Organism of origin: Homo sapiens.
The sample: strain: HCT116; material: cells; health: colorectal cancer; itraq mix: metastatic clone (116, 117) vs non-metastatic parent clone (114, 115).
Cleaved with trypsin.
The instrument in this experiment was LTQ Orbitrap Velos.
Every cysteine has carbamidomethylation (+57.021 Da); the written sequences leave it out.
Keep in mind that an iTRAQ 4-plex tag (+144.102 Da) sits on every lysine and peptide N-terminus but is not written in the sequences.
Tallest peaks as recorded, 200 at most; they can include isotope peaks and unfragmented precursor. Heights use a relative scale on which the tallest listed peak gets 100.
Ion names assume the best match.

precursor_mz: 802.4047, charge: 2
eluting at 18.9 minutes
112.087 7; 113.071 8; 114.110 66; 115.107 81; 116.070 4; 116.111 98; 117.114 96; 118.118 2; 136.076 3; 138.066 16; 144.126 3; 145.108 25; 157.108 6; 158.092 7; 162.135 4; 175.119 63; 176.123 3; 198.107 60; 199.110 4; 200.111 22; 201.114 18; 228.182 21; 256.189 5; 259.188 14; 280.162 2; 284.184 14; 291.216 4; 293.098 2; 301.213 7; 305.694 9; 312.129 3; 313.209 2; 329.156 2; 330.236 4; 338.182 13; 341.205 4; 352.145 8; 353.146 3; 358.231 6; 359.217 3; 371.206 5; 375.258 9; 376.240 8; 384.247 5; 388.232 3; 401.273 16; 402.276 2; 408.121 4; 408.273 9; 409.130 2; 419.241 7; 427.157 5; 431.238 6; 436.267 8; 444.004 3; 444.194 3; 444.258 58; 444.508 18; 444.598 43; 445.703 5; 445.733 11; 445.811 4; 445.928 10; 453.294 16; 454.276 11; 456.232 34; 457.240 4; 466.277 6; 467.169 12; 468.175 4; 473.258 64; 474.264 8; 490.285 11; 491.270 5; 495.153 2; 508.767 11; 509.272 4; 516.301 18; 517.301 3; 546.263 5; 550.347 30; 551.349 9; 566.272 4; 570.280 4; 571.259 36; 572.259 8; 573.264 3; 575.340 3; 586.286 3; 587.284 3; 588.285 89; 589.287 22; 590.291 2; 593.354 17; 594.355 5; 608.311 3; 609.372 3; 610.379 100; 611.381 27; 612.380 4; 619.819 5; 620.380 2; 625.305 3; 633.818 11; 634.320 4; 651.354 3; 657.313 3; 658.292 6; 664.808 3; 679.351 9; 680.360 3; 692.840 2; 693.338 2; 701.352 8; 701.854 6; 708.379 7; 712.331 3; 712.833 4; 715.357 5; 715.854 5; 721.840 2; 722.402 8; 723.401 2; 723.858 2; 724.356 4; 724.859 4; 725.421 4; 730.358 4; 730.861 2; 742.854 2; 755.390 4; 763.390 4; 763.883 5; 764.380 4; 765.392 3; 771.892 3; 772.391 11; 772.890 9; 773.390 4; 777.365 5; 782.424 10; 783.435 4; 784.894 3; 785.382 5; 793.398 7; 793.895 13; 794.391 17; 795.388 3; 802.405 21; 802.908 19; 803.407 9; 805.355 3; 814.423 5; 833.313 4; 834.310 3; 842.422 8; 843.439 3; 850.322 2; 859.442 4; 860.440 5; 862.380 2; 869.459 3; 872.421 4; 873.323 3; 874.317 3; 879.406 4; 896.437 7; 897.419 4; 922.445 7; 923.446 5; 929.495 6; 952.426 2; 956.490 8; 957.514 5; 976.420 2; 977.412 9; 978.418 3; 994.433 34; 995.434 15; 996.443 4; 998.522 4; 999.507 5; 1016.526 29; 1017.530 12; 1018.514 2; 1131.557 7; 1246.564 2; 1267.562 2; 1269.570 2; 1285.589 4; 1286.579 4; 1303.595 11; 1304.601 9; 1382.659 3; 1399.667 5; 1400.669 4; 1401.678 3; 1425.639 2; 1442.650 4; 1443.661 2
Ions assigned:
ion	m/z
y3	610.379
tag reporter	116.111
tag reporter	117.114
b4	588.285
tag reporter	115.107
tag reporter	114.110
b3	473.258
y1	175.119
b4-NH3	571.259
b8	994.433
b3-NH3	456.232
y7	1016.526
y3 13C	611.381
tag ion	145.108
b4 13C	589.287
prec++	802.405
prec++ 13C	802.908
prec-NH3++ 13C	794.391
y3-NH3	593.354
b8 13C	995.434
prec-NH3++	793.895
y2	338.182
y7 13C	1017.530
y7++	508.767
y10	1303.595
b9++	633.818
y5	782.424
internal KY-CO	408.273
prec++ 13C2	803.407
b8-NH3	977.412
y10 13C	1304.601
b4-NH3 13C	572.259
b3 13C	474.264
internal KY	436.267
y8	1131.557
prec-H2O++	793.398
b1	301.213
y1-NH3	158.092
Imm-R-NH3	112.087
y4-NH3	708.379
b5-NH3	658.292
y1-H2O	157.108
b2	358.231
y6	929.495
b10++ 13C	715.854
b10++	715.357
y7-NH3	999.507
y3-NH3 13C	594.355
y7++ 13C	509.272
b3-NH3 13C	457.240
b7	879.406
y3 13C2	612.380
y10-H2O	1285.589
a2	330.236
b4-H2O	570.280
b8 13C2	996.443
b9++ 13C	634.320
y7-H2O	998.522
y5 13C	783.435
b2-NH3	341.205
y10-H2O 13C	1286.579
internal GDKY	608.311
b8-NH3 13C	978.418
b9-NH3++	625.305
y1 13C	176.123
b4-NH3 13C2	573.264
b5-H2O	657.313
internal DK	388.232
Imm-Y	136.076
b6-NH3	805.355
b7-NH3	862.380
tag reporter 13C	118.118
b5-H2O++	329.156
b4 13C2	590.291
b8-H2O	976.420
Candidate peptides: {"RGDDSFGDKYR": "99%"}
Modified residues: only the fixed ones
Formula: C63[13C]6H106N20[15N]2O22
Precursor mass error: -2.8 ppm
Matched intensity: 59%
Cleavages seen: 10 of 10
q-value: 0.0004
Protein match: Eukaryotic translation initiation factor 4B (EIF4B, P23588)